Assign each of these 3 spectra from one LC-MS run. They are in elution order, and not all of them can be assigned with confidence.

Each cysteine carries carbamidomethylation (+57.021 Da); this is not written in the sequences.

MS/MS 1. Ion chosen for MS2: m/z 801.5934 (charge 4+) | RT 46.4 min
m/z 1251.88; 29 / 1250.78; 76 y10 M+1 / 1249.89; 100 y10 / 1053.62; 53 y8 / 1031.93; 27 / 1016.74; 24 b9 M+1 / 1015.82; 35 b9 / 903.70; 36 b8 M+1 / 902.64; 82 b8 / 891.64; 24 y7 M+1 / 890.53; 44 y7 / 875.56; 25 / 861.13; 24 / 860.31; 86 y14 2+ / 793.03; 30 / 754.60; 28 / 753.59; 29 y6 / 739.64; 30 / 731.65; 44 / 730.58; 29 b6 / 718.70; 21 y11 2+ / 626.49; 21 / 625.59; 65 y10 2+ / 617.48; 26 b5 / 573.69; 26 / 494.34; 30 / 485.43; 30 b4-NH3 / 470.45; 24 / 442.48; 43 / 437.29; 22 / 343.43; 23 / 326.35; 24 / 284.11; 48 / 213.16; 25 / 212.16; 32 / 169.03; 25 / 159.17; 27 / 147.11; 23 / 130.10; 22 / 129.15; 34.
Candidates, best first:
1) GFCHDLN[+0.9840]GIQGGNNPDAWPVYHEGCMEK, 0.60
2) none of these, 0.40

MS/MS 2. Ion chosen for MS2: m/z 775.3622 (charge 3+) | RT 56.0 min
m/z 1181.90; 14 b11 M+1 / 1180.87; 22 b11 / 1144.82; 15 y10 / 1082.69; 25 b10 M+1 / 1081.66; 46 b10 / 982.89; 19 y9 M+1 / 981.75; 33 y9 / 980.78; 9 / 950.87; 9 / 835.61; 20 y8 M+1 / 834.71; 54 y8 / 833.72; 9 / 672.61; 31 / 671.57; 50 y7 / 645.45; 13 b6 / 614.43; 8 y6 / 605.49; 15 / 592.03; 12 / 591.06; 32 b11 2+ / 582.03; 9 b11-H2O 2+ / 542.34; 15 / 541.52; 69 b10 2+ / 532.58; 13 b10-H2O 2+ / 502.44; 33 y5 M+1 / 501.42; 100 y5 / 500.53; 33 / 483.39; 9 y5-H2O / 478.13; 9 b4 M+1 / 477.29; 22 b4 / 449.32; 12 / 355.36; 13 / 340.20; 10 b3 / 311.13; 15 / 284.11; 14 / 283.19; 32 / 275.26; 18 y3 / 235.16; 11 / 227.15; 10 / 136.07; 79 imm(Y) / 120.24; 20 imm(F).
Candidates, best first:
1) DSHHPASSFN[+0.9840]VYFYGIPQ[+0.9840]GAK, 0.90
Backbone bonds with an ion: 11 of 20

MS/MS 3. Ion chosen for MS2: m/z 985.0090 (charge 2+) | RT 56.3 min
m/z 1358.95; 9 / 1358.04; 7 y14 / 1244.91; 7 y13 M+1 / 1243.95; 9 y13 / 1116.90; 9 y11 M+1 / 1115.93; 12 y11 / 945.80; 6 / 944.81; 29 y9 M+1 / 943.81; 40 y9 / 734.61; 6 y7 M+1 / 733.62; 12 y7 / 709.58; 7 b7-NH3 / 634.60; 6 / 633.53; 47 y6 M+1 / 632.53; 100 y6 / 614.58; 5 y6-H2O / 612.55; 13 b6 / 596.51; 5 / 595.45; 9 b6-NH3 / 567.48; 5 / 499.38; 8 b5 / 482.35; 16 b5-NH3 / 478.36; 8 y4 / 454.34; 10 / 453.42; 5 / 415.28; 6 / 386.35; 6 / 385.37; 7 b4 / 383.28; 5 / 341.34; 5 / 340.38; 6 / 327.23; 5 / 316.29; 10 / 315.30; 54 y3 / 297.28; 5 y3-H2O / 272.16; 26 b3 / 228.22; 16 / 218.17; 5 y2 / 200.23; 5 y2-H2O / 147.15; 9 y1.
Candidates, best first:
1) GN[+0.9840]VLNLNGAGDPLTPGYPAK, 0.95
Backbone bonds with an ion: 13 of 19

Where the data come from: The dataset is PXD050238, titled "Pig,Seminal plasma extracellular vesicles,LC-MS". organism=Sus scrofa domesticus. Sample details: strain: Yorkshire; material: seminal plasma extracellular vesicles; extract: ultracentrifugation-isolated vesicles, urea lysis, FASP trypsin digest. Enzyme: trypsin. Fragmentation: HCD; instrument: Orbitrap Fusion. The fragment scans are low resolution (about ±0.5 m/z).